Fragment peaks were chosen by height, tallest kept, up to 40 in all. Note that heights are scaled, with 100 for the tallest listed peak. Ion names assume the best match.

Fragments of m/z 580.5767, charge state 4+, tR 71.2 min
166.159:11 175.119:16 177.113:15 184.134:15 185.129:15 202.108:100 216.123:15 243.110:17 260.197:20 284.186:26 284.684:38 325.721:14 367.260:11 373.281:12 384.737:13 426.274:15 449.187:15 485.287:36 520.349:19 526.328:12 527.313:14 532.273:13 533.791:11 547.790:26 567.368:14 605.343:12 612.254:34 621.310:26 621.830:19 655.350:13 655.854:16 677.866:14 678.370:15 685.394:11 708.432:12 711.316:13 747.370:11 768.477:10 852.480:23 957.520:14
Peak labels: {"260.197": "y2 +LK", "373.281": "y3 +L", "520.349": "y4 +F", "708.432": "y6 +ST", "852.480": "y8 +GS", "243.110": "b2 +NQ", "957.520": "b8", "547.790": "b9++ +H", "677.866": "b11++ +FI", "678.370": "b11++ M+1"}
Possible identities:
1. NQLKPVNYHFIIGSSTFLLK (confidence 90%)
Molecular formula: C110H171N27O28
Precursor error: -0.4 ppm
Cleavages seen: 9 of 19
Protein: Uncharacterized protein ycf54 (ycf54, D1J778)
Location: 54-73
Observed mass: 2318.278 Da
Termini: one end was not made by the enzyme
Order not shown by the fragments: N1-Q2, L3-Y8, F10-I11, G13-S14, S15-T16, L19-K20

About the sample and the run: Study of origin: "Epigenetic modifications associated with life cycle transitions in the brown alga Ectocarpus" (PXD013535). The biological source of the sample is Ectocarpus siliculosus. The sample: strain: Ec32; material: histones from isolated nuclei; extract: acid-extracted histones, SDS-PAGE gel band, protease digest. The proteins were cleaved with trypsin. MS/MS on Q Exactive HF-X, fragmentation by HCD.